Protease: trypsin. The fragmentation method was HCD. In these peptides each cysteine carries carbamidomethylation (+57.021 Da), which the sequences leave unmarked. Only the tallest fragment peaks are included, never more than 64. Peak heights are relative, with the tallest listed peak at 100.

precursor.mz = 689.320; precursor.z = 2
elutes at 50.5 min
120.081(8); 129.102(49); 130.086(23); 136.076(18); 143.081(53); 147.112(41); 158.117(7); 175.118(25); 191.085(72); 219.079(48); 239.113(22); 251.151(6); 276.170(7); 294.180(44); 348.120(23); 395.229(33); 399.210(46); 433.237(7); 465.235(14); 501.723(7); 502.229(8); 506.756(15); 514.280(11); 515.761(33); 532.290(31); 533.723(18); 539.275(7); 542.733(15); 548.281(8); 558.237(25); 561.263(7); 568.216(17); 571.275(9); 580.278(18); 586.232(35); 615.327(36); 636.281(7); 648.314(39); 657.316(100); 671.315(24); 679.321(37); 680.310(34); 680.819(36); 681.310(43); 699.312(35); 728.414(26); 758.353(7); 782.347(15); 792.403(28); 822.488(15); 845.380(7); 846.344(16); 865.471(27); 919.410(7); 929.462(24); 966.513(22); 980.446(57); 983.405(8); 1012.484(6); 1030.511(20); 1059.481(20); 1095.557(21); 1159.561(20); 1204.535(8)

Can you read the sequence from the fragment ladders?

Converting the precursor at m/z 689.320 (2+) to neutral mass gives 1376.625 Da.

y fragments, read from the C-terminus, starting with one water and one proton (19.018):
y1 147.112: +128.094 = K
y2 294.180: +147.068 = F
y3 395.229: +101.049 = T
y4 532.290: +137.061 = H
y5 679.321: +147.031 = M(+15.99)
y6 792.403: +113.082 = L/I
y7 929.462: +137.059 = H
y8 1030.511: +101.049 = T
y9 1159.561: +129.050 = E
Step from the last y ion to MH+: 218.07 = a gap that may be A + M(+15.99), or M + S (this step gives no order)

We read the b series from the N-terminus, starting from a proton (1.007):
b2 219.079: +218.072 = a gap that may be A + M(+15.99), or M + S (this step gives no order)
b3 348.120: +129.041 = E
b5 586.232: +238.112 = a gap that may be H + T (this step gives no order)
b6 699.312: +113.080 = L/I
b7 846.344: +147.032 = M(+15.99)
b8 983.405: +137.061 = H
From the final b ion to the whole peptide (MH+ minus water): 376.22 = a gap, not read here

What the steps support is (218.072 Da)ETHLM[Oxidation]HTFK; they leave the rest open. Leu and Ile weigh the same, so both are written L.

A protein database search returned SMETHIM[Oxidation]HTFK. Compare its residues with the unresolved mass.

218.072 Da is SM, whose residues add up to 218.073.
Total: 1376.622 Da calculated, 1376.625 Da from the precursor.

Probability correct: 90%
Marked peaks:
657.316 p-CH4SO^2
191.085 a2
129.102 y1-H2O
219.079 b2
294.180 y2
681.310 b6-H2O
147.112 y1
679.321 y5
615.327 y5-CH4SO
586.232 b5
699.312 b6
680.310 p-H2O^2
395.229 y3
515.761 y8^2
532.290 y4
792.403 y6
865.471 y7-CH4SO
558.237 a5
929.462 y7
671.315 a6
348.120 b3
130.086 y1-NH3
966.513 y8-CH4SO
239.113 int(TH)
1095.557 y9-CH4SO
1030.511 y8
1159.561 y9
580.278 y9^2
533.723 b9-H2O^2
568.216 b5-H2O
846.344 b7
782.347 b7-CH4SO
506.756 y8-H2O^2
542.733 b9^2
465.235 y7^2
514.280 y4-H2O
571.275 y9-H2O^2
120.081 immonium F
983.405 b8
548.281 y9-CH4SO^2
919.410 b8-CH4SO
276.170 y2-H2O
433.237 y7-CH4SO^2
1012.484 y8-H2O
251.151 int(HI)